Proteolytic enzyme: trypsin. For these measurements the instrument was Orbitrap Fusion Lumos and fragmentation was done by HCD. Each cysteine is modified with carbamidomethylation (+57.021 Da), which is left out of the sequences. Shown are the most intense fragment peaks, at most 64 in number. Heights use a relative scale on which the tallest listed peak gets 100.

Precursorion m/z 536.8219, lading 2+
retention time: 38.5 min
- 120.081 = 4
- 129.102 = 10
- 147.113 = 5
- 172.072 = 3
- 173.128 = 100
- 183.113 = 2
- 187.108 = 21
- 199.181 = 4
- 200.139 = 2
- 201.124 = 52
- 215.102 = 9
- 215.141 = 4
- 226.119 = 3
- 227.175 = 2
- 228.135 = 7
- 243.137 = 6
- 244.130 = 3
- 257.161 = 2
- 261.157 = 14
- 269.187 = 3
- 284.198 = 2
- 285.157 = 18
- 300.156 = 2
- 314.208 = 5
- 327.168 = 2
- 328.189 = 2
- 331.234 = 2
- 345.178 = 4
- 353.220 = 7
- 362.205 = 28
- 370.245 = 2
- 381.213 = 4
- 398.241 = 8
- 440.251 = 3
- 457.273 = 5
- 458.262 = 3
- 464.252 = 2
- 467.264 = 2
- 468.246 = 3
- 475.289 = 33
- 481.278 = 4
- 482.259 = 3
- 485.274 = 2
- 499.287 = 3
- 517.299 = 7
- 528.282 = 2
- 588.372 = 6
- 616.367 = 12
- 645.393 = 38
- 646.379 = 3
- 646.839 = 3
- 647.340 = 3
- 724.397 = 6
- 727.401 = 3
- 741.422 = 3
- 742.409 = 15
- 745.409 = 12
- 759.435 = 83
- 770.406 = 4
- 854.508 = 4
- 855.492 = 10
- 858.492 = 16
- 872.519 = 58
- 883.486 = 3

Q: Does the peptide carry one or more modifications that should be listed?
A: No.

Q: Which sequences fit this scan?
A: SLINGILTNK
Probability correct: 0.99
Other candidates: n/a

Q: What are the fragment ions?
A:
173.128 → a(2)
759.435 → y(7)
872.519 → y(8)
201.124 → b(2)
645.393 → y(6)
475.289 → y(4)
362.205 → y(3)
285.157 → internal ING
742.409 → y(7)-NH3
261.157 → y(2)
855.492 → y(8)-NH3
129.102 → y(1)-H2O
398.241 → internal LING
228.135 → internal IN
588.372 → y(5)
457.273 → y(4)-H2O
314.208 → b(3)
147.113 → y(1)
199.181 → internal LI-CO
854.508 → y(8)-H2O
345.178 → y(3)-NH3
215.141 → internal LT
244.130 → y(2)-NH3
172.072 → internal NG
468.246 → b(5)-NH3
741.422 → y(7)-H2O
458.262 → y(4)-NH3
227.175 → internal LI
467.264 → b(5)-H2O
200.139 → internal IN-CO
485.274 → b(5)
183.113 → b(2)-H2O
284.198 → internal GIL

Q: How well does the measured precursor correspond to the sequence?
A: From the calculated m/z, 536.8217, an error of +0.4 ppm follows.

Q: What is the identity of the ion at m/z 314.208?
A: The signal at m/z 314.208 is annotated b(3): the first 3 residues (SLI), charge 1+.